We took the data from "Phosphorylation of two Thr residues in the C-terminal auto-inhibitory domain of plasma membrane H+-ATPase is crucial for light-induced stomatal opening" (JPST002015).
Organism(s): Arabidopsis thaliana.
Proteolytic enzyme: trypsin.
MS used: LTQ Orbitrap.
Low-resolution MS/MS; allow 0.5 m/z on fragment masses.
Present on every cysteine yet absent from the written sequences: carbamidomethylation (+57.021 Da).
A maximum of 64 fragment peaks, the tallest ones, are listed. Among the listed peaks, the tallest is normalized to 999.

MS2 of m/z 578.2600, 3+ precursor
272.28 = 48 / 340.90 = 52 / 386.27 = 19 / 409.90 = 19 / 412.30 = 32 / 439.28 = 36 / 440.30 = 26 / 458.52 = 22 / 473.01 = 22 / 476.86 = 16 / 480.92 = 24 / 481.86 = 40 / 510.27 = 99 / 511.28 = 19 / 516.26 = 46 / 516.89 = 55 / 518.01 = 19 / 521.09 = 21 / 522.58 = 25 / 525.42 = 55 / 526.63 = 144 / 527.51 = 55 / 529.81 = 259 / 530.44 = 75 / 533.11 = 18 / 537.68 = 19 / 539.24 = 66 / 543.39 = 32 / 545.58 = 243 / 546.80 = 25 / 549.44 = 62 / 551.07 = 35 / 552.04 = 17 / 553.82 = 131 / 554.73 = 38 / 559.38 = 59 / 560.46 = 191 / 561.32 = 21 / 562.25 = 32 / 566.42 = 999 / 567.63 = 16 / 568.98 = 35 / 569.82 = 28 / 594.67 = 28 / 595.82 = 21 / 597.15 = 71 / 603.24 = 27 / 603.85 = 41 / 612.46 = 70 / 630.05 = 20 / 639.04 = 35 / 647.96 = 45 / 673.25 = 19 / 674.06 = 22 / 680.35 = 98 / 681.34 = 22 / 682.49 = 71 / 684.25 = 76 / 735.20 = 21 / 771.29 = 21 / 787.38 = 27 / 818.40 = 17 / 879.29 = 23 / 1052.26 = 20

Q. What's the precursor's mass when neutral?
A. Multiplying (m/z − 1.00728) by 3 gives a neutral mass of 1731.758 Da.

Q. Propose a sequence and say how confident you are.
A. KSNNVFQGSSSSAS[Phospho]PR, 0.98

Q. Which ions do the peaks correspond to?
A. 545.58 (p-H3PO4+++), 510.27 (y4), 684.25 (y6), 597.15 (y5), 682.49 (b14-H3PO4++), 612.46 (b12++), 647.96 (b13++), 481.86 (b9++), 439.28 (y3), 568.98 (b11++), 412.30 (y4-H3PO4), 543.39 (b5), 771.29 (y7), 511.28 (y4 isotope)

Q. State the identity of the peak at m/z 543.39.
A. The peak at m/z 543.39 is b5: the first 5 residues (KSNNV), charge 1+.

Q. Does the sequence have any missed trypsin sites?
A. 1 in total, after K1.

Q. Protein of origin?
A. Uncharacterized protein (C24_LOCUS15019, A0A5S9XIU0), residues 565 to 580 (other genes whose proteins hold it: 8).